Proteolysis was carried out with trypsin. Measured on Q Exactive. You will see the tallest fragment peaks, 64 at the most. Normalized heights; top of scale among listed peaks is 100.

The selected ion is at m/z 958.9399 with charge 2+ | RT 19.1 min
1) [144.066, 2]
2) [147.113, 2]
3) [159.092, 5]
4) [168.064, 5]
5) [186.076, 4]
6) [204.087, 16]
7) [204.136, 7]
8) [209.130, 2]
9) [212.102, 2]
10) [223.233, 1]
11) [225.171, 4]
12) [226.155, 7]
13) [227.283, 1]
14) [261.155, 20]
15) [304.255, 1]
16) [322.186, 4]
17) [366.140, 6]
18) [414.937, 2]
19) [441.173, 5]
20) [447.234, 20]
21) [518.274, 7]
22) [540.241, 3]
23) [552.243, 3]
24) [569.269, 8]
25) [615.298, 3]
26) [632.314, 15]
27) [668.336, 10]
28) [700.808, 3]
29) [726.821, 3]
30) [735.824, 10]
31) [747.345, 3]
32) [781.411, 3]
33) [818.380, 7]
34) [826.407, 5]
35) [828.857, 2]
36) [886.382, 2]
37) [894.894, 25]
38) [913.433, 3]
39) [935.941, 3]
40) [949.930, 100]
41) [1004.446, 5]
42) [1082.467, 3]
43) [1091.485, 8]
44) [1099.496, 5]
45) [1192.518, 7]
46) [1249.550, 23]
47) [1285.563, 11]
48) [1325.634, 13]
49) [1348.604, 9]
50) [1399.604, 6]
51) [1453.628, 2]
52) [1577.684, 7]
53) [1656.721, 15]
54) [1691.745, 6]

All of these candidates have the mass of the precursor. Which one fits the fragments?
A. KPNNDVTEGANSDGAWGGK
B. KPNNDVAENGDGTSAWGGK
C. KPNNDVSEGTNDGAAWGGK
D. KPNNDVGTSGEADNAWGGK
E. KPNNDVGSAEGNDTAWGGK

D (KPNNDVGTSGEADNAWGGK). b and y ion matches: 17 for A, 17 for B, 17 for C, 27 for D and 18 for E.

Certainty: 0.99
Fragment matches: 147.113 is y1, 159.092 is imm. W, 204.136 is y2, 209.130 is b2-NH3, 212.102 is int. PN, 226.155 is b2, 261.155 is y3, 322.186 is b3-H2O, 441.173 is int. PNND, 447.234 is y4, 518.274 is y5, 540.241 is int. PNNDV, 552.243 is b5-NH3, 569.269 is b5, 615.298 is y6-NH3, 632.314 is y6, 668.336 is b6, 726.821 is b15-H2O++, 735.824 is b15++, 747.345 is y7, 818.380 is y8, 826.407 is b8, 828.857 is b16++, 886.382 is y18-NH3++, 894.894 is y18++, 913.433 is b9, 949.930 is prec-H2O++, 1004.446 is y10, 1082.467 is b11-NH3, 1091.485 is y11, 1099.496 is b11, 1192.518 is y12, 1249.550 is y13, 1285.563 is b13, 1348.604 is y14, 1399.604 is b14, 1453.628 is b15-NH3, 1577.684 is y16, 1656.721 is b16, 1691.745 is y17